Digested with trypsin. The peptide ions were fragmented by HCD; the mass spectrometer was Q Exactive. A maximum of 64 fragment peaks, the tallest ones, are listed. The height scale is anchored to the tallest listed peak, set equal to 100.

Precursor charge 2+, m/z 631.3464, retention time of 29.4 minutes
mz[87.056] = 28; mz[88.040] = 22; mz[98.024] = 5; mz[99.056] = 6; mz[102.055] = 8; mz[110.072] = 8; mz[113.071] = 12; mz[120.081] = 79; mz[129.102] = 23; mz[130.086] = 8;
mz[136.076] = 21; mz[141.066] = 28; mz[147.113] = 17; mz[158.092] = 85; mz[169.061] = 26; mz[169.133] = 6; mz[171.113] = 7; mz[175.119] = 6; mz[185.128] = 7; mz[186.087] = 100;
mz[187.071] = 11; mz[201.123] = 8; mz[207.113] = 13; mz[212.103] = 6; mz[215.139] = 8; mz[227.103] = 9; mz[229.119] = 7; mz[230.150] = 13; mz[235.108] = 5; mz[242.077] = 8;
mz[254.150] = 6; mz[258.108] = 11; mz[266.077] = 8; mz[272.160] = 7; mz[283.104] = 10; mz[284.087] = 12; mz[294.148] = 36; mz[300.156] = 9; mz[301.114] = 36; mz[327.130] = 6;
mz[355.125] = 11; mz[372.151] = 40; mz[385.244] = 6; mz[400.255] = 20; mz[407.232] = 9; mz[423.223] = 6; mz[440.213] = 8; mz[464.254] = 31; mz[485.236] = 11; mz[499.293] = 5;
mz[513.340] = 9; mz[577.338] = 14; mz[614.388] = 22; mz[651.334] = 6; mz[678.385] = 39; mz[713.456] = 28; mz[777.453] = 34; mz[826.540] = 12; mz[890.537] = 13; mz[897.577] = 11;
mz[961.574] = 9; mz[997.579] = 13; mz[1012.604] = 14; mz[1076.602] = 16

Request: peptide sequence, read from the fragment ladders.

Taking the precursor at m/z 631.3464 with its charge of 2+, we get a neutral mass of 1260.678 Da.

Beginning at water plus a proton (19.018), read the y ions from the C-terminus:
y1 147.113: +128.095 = K
y2 294.148: +147.035 = M(+15.99)
y3 407.232: +113.084 = L/I
y4 464.254: +57.022 = G
y5 577.338: +113.084 = L/I
y6 678.385: +101.047 = T
y7 777.453: +99.068 = V
y8 890.537: +113.084 = L/I
y9 961.574: +71.037 = A
y10 1076.602: +115.028 = D
MH+ - last y ion: 185.08 = possibly A + N, or G + Q (order not shown)

Series: b; read from: N-terminus; start: a proton (1.007):
b2 186.087: +185.080 = possibly A + N, or G + Q (order not shown)
b3 301.114: +115.027 = D
b4 372.151: +71.037 = A
b5 485.236: +113.085 = L/I

Putting the steps together: [185.080 Da]DALVTLGLM[+15.9949]K. This is not a full sequence. L is written for L/I.

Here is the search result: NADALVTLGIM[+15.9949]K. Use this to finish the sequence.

NA weighs 185.080, for the gap of 185.080.
Whole peptide: calculated 1260.675 Da, measured 1260.678.

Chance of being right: 0.99
Identified fragments:
186.087 → b2
158.092 → a2
372.151 → b4
678.385 → y6
301.114 → b3
294.148 → y2
777.453 → y7
464.254 → y4
713.456 → y7-CH4SO
87.056 → a1
169.061 → b2-NH3
129.102 → y1-H2O
614.388 → y6-CH4SO
88.040 → immonium D
400.255 → y4-CH4SO
147.113 → y1
1076.602 → y10
577.338 → y5
1012.604 → y10-CH4SO
890.537 → y8
230.150 → y2-CH4SO
826.540 → y8-CH4SO
284.087 → b3-NH3
485.236 → b5
258.108 → int ADA
187.071 → int AD
355.125 → b4-NH3
897.577 → y9-CH4SO
283.104 → b3-H2O
961.574 → y9
513.340 → y5-CH4SO
300.156 → int DAL
407.232 → y3
130.086 → y1-NH3
201.123 → int VT
215.139 → int TL
272.160 → int TLG
171.113 → int LG
185.128 → int AL
385.244 → int ALVT
254.150 → int TLG-H2O